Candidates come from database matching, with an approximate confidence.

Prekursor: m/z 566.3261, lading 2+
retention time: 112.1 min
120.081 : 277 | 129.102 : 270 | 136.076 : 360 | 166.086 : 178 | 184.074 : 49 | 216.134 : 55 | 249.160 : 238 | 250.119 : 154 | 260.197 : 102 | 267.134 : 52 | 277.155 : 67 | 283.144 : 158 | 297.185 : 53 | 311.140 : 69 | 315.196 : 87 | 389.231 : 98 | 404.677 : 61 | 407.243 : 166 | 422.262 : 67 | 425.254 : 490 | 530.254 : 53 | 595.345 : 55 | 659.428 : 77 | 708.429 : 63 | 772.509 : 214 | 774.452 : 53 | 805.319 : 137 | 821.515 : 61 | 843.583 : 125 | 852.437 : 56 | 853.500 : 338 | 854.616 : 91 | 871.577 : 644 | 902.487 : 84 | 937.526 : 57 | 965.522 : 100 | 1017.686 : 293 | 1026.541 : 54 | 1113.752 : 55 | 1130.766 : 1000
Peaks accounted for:
136.08	imm Y
120.08	imm F
166.09	y1
283.14	a2
311.14	b2
708.43	y6
821.52	y7
595.35	y5
267.13	y2
ID: FYLLISKTF [99%]
Elemental formula: C58H86N10O13; Calculated monoisotopic mass: 1130.6376 Da; Share of listed intensity explained: 19%; Bond coverage: 5 of 8; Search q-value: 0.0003; Protein: BRCA2 and CDKN1A-interacting protein (BCCIP, Q9P287); Residues: 218-226; Protein's organism: Homo sapiens; Precursor neutral mass: 1130.638 Da; Residues whose order the peaks leave open: F1-Y2, I5-K7
Likely co-fragmented peptide: IYLRLLVKL, charge 2, m/z 565.89; its peaks: y2 260.20, b2 277.16, b5 659.43, b6 772.51, y7 854.62, b7 871.58, y8 1017.69

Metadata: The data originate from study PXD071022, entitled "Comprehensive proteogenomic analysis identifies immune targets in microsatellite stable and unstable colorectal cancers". The sample was prepared from Homo sapiens. The sample: material: primary tumor tissue (large intestine); clinical group: colorectal adenocarcinoma; extract: HLA class I peptides (W6/32 immunoprecipitation). No protease was used to prepare these peptides. Acquired on Orbitrap Ascend.